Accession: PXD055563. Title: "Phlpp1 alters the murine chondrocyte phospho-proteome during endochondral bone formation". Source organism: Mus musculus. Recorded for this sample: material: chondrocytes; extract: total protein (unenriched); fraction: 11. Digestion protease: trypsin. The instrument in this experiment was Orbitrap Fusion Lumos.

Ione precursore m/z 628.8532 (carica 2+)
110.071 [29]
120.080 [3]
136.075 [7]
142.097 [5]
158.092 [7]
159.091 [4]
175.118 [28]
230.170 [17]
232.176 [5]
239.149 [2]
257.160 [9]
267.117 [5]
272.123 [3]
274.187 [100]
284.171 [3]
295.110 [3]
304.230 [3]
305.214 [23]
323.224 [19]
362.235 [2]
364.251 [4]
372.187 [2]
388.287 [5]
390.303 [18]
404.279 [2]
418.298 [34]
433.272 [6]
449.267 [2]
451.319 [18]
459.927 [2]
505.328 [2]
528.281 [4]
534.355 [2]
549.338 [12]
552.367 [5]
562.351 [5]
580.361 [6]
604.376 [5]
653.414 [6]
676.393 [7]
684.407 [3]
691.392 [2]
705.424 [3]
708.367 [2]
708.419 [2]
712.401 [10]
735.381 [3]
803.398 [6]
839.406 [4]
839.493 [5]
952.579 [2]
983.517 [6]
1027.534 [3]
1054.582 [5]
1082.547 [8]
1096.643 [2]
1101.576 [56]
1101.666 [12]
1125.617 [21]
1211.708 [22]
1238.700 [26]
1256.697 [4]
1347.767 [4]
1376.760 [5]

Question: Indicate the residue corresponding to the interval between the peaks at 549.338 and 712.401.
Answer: A difference of 163.063 is observed; it matches tyrosine (Y), residue mass 163.063.

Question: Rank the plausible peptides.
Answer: [+304.2071]-IMYVGDVR [very strong, 99%]

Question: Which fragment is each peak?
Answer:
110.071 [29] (?)
120.080 [3] (?)
136.075 [7] (immonium Y)
142.097 [5] (?)
158.092 [7] (y1-NH3)
159.091 [4] (?)
175.118 [28] (y1)
230.170 [17] (?)
232.176 [5] (?)
239.149 [2] (?)
257.160 [9] (y2-NH3)
267.117 [5] (?)
272.123 [3] (int(VGD))
274.187 [100] (y2)
284.171 [3] (?)
295.110 [3] (?)
304.230 [3] (?)
305.214 [23] (intact tag)
323.224 [19] (?)
362.235 [2] (?)
364.251 [4] (?)
372.187 [2] (y3-NH3)
388.287 [5] (?)
390.303 [18] (a1)
404.279 [2] (?)
418.298 [34] (b1)
433.272 [6] (?)
449.267 [2] (?)
451.319 [18] (?)
459.927 [2] (?)
505.328 [2] (?)
528.281 [4] (y5-NH3)
534.355 [2] (?)
549.338 [12] (b2)
552.367 [5] (?)
562.351 [5] (?)
580.361 [6] (?)
604.376 [5] (?)
653.414 [6] (?)
676.393 [7] (?)
684.407 [3] (a3)
691.392 [2] (?)
705.424 [3] (?)
708.367 [2] (y6)
708.419 [2] (?)
712.401 [10] (b3)
735.381 [3] (?)
803.398 [6] (?)
839.406 [4] (y7)
839.493 [5] (?)
952.579 [2] (?)
983.517 [6] (b6)
1027.534 [3] (?)
1054.582 [5] (?)
1082.547 [8] (?)
1096.643 [2] (?)
1101.576 [56] (?)
1101.666 [12] (?)
1125.617 [21] (?)
1211.708 [22] (?)
1238.700 [26] (?)
1256.697 [4] (parent)
1347.767 [4] (?)
1376.760 [5] (?)

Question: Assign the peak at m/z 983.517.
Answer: At m/z 983.517: b6, corresponding to the first 6 residues (IMYVGD), charge 1+.

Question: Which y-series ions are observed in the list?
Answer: y1, y2, y6 and y7.

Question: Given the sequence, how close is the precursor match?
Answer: m/z calculated: 628.8532. Resulting error: -0.1 ppm.

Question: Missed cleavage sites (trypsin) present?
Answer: No.